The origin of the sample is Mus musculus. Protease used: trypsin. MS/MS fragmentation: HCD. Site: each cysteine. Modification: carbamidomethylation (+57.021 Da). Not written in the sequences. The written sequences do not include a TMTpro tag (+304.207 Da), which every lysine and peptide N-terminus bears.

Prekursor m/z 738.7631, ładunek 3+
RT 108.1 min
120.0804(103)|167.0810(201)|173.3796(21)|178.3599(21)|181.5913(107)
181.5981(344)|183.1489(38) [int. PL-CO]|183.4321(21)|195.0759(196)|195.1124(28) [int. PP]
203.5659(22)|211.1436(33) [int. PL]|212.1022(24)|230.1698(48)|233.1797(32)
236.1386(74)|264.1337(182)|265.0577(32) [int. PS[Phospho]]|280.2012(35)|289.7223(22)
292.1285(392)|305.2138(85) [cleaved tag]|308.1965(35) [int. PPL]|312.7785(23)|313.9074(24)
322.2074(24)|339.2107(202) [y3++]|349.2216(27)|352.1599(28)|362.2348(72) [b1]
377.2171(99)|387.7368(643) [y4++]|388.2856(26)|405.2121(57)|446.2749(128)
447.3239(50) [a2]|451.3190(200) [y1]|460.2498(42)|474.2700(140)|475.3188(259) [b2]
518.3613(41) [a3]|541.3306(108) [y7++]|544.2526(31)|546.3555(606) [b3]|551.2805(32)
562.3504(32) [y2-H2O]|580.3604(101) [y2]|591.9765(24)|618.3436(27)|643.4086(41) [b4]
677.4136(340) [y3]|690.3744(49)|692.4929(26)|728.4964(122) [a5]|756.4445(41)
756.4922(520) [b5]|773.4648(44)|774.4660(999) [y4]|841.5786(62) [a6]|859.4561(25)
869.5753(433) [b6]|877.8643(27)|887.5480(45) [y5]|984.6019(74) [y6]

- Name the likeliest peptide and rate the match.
    GLAPLLPS[Phospho]PPLPPEK - very strong